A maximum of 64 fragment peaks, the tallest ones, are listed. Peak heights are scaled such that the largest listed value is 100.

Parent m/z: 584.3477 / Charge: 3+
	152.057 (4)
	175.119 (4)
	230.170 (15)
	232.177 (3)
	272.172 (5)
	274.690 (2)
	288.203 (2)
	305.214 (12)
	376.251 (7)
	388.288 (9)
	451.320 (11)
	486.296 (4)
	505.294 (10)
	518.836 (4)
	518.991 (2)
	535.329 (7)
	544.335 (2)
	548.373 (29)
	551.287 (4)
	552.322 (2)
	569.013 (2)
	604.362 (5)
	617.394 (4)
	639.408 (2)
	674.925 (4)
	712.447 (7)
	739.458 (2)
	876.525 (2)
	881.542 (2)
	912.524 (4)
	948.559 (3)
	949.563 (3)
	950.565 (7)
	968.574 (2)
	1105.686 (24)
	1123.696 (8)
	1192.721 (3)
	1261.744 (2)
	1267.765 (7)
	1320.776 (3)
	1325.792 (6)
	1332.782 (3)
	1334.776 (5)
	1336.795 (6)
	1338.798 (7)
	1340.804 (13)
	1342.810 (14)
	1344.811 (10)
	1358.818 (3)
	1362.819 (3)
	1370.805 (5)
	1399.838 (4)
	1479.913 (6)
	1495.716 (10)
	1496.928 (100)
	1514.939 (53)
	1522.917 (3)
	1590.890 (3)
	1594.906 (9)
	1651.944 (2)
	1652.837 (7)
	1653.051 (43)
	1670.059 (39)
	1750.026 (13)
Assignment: [TMTpro]-AEVK[TMTpro]S[Phospho]PK[TMTpro] (confident)
Mods: a TMTpro tag on the N-terminus, a TMTpro tag on K4, phosphorylation on S5 and a TMTpro tag on K7; Formula: C57[13C]21H135N12[15N]6O23P; Theoretical neutral mass: 1750.0212 Da; Precursor error: +0.1 ppm; Explained intensity: 18%; Backbone bonds with an ion: 6 of 6; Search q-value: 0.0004; Precursor neutral mass: 1750.021 Da; Order not shown by the fragments: none
Peak assignments:
m/z 274.690: y(2)^2+
m/z 305.214: cleaved tag
m/z 376.251: b(1)
m/z 451.320: y(1)
m/z 505.294: b(2)
m/z 518.836: b(4)^2+
m/z 548.373: y(2)
m/z 604.362: b(3)
m/z 617.394: y(3)-H3PO4
m/z 639.408: y(6)-H3PO4^2+
m/z 1105.686: b(5)-H3PO4

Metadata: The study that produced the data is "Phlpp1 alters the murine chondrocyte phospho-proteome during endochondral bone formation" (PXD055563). The specimen is from Mus musculus. Sample conditions: material: chondrocytes; extract: phosphopeptide enriched (Fe-NTA); fraction: 08. Digestion of the proteins employed trypsin. Instrument for these spectra: Orbitrap Fusion Lumos.